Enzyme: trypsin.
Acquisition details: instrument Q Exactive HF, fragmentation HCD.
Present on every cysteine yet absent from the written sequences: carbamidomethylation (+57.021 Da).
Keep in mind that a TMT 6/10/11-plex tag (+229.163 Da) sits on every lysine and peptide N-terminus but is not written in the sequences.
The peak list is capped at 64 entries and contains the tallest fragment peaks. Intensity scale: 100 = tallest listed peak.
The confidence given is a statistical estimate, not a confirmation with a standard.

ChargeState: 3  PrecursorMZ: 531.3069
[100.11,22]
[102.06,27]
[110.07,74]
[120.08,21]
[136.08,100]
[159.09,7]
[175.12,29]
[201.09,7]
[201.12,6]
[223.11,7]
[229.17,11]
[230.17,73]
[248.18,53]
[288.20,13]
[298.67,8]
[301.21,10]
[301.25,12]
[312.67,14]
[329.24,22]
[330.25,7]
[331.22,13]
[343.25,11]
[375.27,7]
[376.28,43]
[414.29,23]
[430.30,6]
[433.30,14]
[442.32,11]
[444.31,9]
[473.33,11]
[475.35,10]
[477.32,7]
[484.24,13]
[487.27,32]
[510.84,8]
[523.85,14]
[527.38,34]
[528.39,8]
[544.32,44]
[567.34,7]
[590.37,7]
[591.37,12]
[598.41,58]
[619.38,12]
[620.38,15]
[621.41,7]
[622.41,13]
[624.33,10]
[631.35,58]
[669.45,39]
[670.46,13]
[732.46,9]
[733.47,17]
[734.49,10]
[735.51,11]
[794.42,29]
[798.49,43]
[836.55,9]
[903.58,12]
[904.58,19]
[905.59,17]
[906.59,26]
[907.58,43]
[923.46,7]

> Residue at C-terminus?
R (arginine).

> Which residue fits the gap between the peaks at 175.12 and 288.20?
Here the gap is 113.08, a match for leucine or isoleucine (L/I) with its residue mass of 113.08.

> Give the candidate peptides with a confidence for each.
{"ALIAAQ(+0.98)YSGAQIR": "almost certain"}

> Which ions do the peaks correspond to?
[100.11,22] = n/a
[102.06,27] = n/a
[110.07,74] = n/a
[120.08,21] = n/a
[136.08,100] = imm Y
[159.09,7] = n/a
[175.12,29] = y1
[201.09,7] = n/a
[201.12,6] = n/a
[223.11,7] = n/a
[229.17,11] = n/a
[230.17,73] = cleaved tag
[248.18,53] = n/a
[288.20,13] = y2
[298.67,8] = n/a
[301.21,10] = b1
[301.25,12] = n/a
[312.67,14] = n/a
[329.24,22] = n/a
[330.25,7] = n/a
[331.22,13] = n/a
[343.25,11] = n/a
[375.27,7] = n/a
[376.28,43] = n/a
[414.29,23] = b2
[430.30,6] = n/a
[433.30,14] = n/a
[442.32,11] = n/a
[444.31,9] = n/a
[473.33,11] = n/a
[475.35,10] = n/a
[477.32,7] = n/a
[484.24,13] = n/a
[487.27,32] = n/a
[510.84,8] = n/a
[523.85,14] = n/a
[527.38,34] = b3
[528.39,8] = n/a
[544.32,44] = y5
[567.34,7] = n/a
[590.37,7] = n/a
[591.37,12] = n/a
[598.41,58] = b4
[619.38,12] = n/a
[620.38,15] = n/a
[621.41,7] = n/a
[622.41,13] = n/a
[624.33,10] = n/a
[631.35,58] = y6
[669.45,39] = b5
[670.46,13] = n/a
[732.46,9] = n/a
[733.47,17] = n/a
[734.49,10] = n/a
[735.51,11] = n/a
[794.42,29] = y7
[798.49,43] = b6
[836.55,9] = n/a
[903.58,12] = n/a
[904.58,19] = n/a
[905.59,17] = n/a
[906.59,26] = n/a
[907.58,43] = n/a
[923.46,7] = y8

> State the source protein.
Elongation factor 1-gamma (Eef1g, Q68FR6), residues 18 to 30 (not unique: other genes encoding it, 1).

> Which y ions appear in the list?
y1, y2, y5, y6, y7 and y8.

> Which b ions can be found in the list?
b1, b2, b3, b4, b5 and b6.